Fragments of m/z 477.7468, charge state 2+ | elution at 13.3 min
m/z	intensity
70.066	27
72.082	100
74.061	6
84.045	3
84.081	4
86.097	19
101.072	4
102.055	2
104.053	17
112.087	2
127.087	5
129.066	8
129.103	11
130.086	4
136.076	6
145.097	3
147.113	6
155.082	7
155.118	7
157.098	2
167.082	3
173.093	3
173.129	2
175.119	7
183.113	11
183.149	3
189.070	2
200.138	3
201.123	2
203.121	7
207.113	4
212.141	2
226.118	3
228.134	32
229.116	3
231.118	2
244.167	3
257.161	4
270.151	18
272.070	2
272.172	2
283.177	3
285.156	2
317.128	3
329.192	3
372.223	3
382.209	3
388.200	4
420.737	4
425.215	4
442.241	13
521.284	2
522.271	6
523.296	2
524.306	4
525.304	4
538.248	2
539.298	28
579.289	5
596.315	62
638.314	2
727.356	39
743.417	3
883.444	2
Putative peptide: AGVMGPP[+15.9949]GPR
Estimated confidence: confident, 99%
Mods: oxidation on P7
Calculated monoisotopic mass: 953.4753 Da
Error: +3.9 ppm
Share of listed intensity explained: 75%
Cleavages seen: 9 of 9
Species: Felis catus
Peak labels: 70.066 imm P, 72.082 imm V, 101.072 a2, 104.053 imm M, 112.087 imm R-NH3, 127.087 internal GP-CO, 129.066 b2, 129.103 internal GV-CO, 155.082 internal GP, 157.098 internal GV, 175.119 y1, 189.070 internal MG, 200.138 a3, 203.121 internal VM-CO, 228.134 b3, 231.118 internal VM, 270.151 y5^2+, 272.172 y2, 329.192 y3, 425.215 y4-NH3, 442.241 y4, 522.271 y5-NH3, 539.298 y5, 579.289 y6-NH3, 596.315 y6, 727.356 y7, 883.444 y9

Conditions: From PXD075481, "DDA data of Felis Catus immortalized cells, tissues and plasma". Taxonomy: Felis catus. Sample conditions: material: brain tissue; health: healthy. Digestion: trypsin. Mass spectrometer Q Exactive HF, fragmentation HCD.